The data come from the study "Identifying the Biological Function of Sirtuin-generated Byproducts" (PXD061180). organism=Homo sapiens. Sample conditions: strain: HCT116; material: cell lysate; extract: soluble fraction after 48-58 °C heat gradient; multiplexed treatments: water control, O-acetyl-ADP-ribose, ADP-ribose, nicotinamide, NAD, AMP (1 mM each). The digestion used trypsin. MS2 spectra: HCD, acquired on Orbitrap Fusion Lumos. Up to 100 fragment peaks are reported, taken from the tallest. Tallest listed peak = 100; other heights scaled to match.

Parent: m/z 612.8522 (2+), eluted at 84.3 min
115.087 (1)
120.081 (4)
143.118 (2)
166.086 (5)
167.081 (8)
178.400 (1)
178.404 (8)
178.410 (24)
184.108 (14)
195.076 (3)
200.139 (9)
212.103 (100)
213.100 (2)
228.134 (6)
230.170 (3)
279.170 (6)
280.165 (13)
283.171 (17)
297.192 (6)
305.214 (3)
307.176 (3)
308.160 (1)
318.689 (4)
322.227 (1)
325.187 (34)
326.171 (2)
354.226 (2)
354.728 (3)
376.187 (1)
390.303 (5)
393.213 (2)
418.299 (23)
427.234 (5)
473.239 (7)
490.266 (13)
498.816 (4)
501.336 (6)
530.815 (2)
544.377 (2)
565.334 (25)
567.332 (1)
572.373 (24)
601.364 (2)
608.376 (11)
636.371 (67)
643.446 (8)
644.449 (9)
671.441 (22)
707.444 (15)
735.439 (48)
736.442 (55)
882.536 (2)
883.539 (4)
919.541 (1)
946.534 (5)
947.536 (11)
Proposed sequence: [+304.2071]-LM[+15.9949]AVPNLF
Est. probability: 99%
Elemental formula: C51[13C]7H94N10[15N]2O14S; Error: -0.8 ppm; Bond coverage: 7 of 7; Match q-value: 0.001; From protein: Pyridoxal phosphate homeostasis protein (PLPBP, O94903); Position in protein: 105-112; Organism: Homo sapiens; Measured neutral mass: 1223.690 Da; Termini: one end was not made by the enzyme
Peak labels:
- 166.086: y1
- 279.170: y2
- 393.213: y3
- 490.266: y4
- 418.299: b1
- 565.334: b2
- 636.371: b3
- 735.439: b4
- 946.534: b6
- 376.187: y3-NH3
- 473.239: y4-NH3
- 501.336: b2-CH4SO
- 572.373: b3-CH4SO
- 671.441: b4-CH4SO
- 882.536: b6-CH4SO
- 390.303: a1
- 608.376: a3
- 707.444: a4
- 325.187: internal PNL
- 120.081: F immonium
- 305.214: tag ion